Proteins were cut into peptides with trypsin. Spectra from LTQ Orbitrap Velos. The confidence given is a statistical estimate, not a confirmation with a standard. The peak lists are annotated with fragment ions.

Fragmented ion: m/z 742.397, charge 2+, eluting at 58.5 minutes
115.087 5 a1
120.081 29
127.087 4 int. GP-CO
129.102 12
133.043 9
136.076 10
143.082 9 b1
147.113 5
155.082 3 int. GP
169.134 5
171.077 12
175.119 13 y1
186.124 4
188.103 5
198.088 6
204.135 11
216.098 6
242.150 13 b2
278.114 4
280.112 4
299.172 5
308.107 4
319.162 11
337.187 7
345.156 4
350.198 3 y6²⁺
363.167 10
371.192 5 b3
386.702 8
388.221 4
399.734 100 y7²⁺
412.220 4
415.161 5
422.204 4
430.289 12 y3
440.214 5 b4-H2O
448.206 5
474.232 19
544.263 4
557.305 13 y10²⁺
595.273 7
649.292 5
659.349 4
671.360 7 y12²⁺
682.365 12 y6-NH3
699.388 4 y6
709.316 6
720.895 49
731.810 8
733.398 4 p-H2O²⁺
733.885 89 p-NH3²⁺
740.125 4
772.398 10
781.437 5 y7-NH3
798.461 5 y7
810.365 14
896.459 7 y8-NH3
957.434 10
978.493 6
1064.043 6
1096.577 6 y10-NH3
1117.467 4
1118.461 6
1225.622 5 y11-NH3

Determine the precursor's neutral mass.
Subtract 1.00728 from the m/z and multiply the result by 2: 1482.779 Da.

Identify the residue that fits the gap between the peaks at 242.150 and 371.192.
The gap amounts to 129.042; the matching residue is glutamate (E) at residue mass 129.043.

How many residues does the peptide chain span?
Number of residues: 13.

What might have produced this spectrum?
(carb)-VVESLDVGPDRVR
Certainty: 90%

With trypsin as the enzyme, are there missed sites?
Missed cleavage count: 1; located after R11.

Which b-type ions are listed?
b1, b2 and b3.

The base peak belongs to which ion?
Ion: y7²⁺. m/z: 399.734. Corresponds to the last 7 residues (VGPDRVR), charge 2+.